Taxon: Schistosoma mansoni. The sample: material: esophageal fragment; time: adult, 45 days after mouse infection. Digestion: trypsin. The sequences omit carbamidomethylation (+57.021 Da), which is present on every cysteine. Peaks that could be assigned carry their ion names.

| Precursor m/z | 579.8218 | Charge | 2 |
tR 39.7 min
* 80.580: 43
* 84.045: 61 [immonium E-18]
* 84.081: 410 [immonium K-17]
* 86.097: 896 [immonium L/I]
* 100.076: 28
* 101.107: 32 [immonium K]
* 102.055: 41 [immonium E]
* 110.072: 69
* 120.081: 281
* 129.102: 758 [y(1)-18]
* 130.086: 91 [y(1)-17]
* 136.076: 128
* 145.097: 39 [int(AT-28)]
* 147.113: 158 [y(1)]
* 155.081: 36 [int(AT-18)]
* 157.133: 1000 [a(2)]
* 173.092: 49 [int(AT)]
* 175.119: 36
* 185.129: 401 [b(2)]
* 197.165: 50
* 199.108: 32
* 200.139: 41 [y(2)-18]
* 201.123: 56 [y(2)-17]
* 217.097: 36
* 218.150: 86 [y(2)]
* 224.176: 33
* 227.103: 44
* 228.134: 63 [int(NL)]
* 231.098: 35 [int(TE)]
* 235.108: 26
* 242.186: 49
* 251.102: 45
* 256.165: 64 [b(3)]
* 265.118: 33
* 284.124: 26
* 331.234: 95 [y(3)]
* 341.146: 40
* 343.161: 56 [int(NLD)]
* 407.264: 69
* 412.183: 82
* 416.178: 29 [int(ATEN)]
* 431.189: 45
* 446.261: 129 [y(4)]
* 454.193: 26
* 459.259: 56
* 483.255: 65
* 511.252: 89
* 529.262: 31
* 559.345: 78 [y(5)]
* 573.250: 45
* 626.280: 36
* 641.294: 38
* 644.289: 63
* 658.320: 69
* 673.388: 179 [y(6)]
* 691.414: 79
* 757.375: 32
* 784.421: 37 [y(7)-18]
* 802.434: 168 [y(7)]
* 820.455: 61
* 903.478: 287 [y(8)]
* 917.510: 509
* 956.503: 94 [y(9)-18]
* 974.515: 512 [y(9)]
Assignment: AIATENLDIAK
Match confidence: almost certain, 99%
Mods: none | Formula: C50H87N13O18 | Calculated mass: 1157.6292 Da | Bond coverage: 9 of 10 | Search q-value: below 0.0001